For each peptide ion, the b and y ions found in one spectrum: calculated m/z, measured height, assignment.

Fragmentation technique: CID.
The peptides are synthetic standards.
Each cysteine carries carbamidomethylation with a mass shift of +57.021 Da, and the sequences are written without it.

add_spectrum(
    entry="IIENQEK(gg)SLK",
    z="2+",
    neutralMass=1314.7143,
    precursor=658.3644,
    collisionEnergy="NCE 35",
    ions=[(601.822, 100, "y9^2"), (1089.553, 69, "y8"), (545.280, 57, "y8^2"), (960.511, 50, "y7"), (347.229, 47, "y3"), (969.500, 29, "b7"), (718.409, 28, "y5"), (589.367, 23, "y4"), (480.759, 18, "y7^2"), (1169.616, 17, "b9"), (227.175, 16, "b2"), (846.468, 14, "y6"), (598.320, 11, "b5"), (356.218, 10, "b3"), (727.362, 8, "b6"), (528.770, 5, "b8^2"), (585.312, 5, "b9^2"), (260.197, 4, "y2"), (470.261, 4, "b4"), (485.254, 4, "b7^2"), (1056.532, 3, "b8")]
)

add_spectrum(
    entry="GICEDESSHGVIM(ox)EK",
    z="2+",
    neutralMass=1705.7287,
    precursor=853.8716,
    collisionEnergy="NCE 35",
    ions=[(768.819, 100, "y13^2"), (1171.468, 62, "b11"), (1284.552, 56, "b12"), (692.365, 51, "y6"), (1015.379, 38, "b9"), (536.275, 36, "y4"), (1003.488, 35, "y9"), (1132.530, 33, "y10"), (829.424, 32, "y7"), (423.191, 26, "y3"), (916.456, 24, "y8"), (1247.557, 22, "y11"), (1560.630, 21, "b14"), (1376.600, 15, "y12"), (1431.588, 13, "b13"), (1072.400, 11, "b10"), (635.343, 10, "y5"), (688.804, 10, "y12^2"), (624.282, 8, "y11^2"), (704.256, 8, "b6"), (575.213, 7, "b5"), (825.361, 7, "y14^2"), (331.143, 6, "b3"), (780.819, 6, "b14^2"), (791.288, 6, "b7"), (1536.630, 4, "y13"), (276.155, 3, "y2"), (460.186, 3, "b4"), (642.780, 3, "b12^2"), (716.298, 3, "b13^2"), (415.215, 2, "y7^2"), (458.731, 2, "y8^2"), (566.769, 2, "y10^2"), (586.238, 2, "b11^2"), (878.320, 2, "b8"), (502.247, 1, "y9^2")]
)

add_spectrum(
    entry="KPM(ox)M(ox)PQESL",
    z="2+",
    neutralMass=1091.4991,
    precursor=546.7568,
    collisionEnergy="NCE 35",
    ions=[(481.210, 100, "b8^2"), (874.380, 71, "b7"), (520.226, 32, "b4"), (745.337, 32, "b6"), (219.134, 31, "y2"), (573.288, 24, "y5"), (437.694, 19, "b7^2"), (961.412, 11, "b8"), (373.190, 9, "b3"), (226.155, 8, "b2"), (348.177, 7, "y3"), (617.279, 6, "b5"), (867.359, 6, "y7"), (720.323, 5, "y6")]
)